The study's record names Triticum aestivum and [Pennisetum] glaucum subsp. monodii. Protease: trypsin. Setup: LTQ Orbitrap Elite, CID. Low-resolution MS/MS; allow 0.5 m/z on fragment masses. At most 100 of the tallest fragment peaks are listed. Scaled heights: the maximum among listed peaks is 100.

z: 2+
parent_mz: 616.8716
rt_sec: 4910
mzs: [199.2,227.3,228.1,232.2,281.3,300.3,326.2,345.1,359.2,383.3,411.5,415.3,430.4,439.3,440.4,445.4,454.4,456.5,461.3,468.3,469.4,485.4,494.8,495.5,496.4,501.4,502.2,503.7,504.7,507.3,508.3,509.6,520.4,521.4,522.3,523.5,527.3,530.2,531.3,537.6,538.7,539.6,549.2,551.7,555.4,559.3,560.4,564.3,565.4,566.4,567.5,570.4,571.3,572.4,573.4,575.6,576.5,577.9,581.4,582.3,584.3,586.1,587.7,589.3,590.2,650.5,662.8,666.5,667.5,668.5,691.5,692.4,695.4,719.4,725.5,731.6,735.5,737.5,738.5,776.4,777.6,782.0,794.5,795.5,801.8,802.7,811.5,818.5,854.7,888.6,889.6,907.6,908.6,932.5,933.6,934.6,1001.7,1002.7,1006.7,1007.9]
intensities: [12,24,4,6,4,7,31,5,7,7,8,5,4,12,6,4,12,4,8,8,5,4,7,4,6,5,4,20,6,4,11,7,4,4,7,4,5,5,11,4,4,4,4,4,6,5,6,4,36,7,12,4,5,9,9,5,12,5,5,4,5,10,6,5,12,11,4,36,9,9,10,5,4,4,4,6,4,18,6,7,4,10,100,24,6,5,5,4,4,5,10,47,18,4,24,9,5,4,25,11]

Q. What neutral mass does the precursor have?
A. First m/z − 1.00728, then × 2: 1231.729 Da.

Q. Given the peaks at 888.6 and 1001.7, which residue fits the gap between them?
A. The match is leucine or isoleucine (L/I): gap 113.1, residue mass 113.1.

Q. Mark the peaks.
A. 199.2: a2; 227.3: b2; 232.2: y2; 326.2: b3; 411.5: a4; 439.3: b4; 454.4: y9++; 496.4: b5; 508.3: y4; 565.4: y5; 566.4: y5 isotope; 567.5: b6; 650.5: b7-H2O; 666.5: y6; 667.5: y6 isotope; 668.5: b7; 725.5: b8; 737.5: y7; 738.5: y7 isotope; 794.5: y8; 795.5: y8 isotope; 888.6: b9; 889.6: y9-H2O; 907.6: y9; 908.6: y9 isotope; 1001.7: b10; 1002.7: b10 isotope; 1006.7: y10

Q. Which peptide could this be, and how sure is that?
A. ILVIGATGYIGR (secure)

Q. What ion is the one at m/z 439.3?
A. m/z 439.3 is due to b4, that is, the first 4 residues (ILVI), charge 1+.